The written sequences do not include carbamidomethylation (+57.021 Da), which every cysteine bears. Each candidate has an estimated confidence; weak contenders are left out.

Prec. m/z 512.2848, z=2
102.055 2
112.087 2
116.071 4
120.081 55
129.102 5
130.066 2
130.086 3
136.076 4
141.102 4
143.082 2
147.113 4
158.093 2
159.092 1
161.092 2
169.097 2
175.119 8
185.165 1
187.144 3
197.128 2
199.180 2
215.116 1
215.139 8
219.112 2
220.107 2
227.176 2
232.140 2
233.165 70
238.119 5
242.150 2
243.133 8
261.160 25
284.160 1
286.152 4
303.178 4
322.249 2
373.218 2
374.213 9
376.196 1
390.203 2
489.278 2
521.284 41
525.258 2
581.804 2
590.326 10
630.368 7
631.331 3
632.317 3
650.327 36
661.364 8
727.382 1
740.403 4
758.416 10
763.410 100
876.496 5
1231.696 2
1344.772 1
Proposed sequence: FILEFAAGR (99%)
Modified residues: none; Share of listed intensity explained: 79%; Taxon: Trypanosoma brucei; Precursor neutral mass: 1022.555 Da
Peak annotations:
102.055 2 immonium E
112.087 2 immonium R-NH3
116.071 4 n/a
120.081 55 immonium F
129.102 5 n/a
130.066 2 n/a
130.086 3 n/a
136.076 4 n/a
141.102 4 n/a
143.082 2 AA internal
147.113 4 n/a
158.093 2 y1-NH3
159.092 1 n/a
161.092 2 n/a
169.097 2 n/a
175.119 8 y1
185.165 1 n/a
187.144 3 n/a
197.128 2 n/a
199.180 2 IL-CO internal
215.116 1 y2-NH3
215.139 8 LE-CO internal
219.112 2 FA internal
220.107 2 n/a
227.176 2 IL internal
232.140 2 y2
233.165 70 a2
238.119 5 n/a
242.150 2 n/a
243.133 8 LE internal
261.160 25 b2
284.160 1 n/a
286.152 4 y3-NH3
303.178 4 y3
322.249 2 n/a
373.218 2 n/a
374.213 9 y4
376.196 1 n/a
390.203 2 LEF internal
489.278 2 n/a
521.284 41 y5
525.258 2 n/a
581.804 2 n/a
590.326 10 n/a
630.368 7 n/a
631.331 3 n/a
632.317 3 y6-H2O
650.327 36 y6
661.364 8 n/a
727.382 1 n/a
740.403 4 n/a
758.416 10 n/a
763.410 100 y7
876.496 5 y8
1231.696 2 n/a
1344.772 1 n/a

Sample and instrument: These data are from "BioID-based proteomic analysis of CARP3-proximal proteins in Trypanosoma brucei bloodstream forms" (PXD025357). The biological source of the sample is Trypanosoma brucei. Proteins were cut into peptides with trypsin. Mass spectrometer used: Q Exactive. Multiply charged fragments may be listed at their singly charged m/z, since the data were charge-deconvoluted.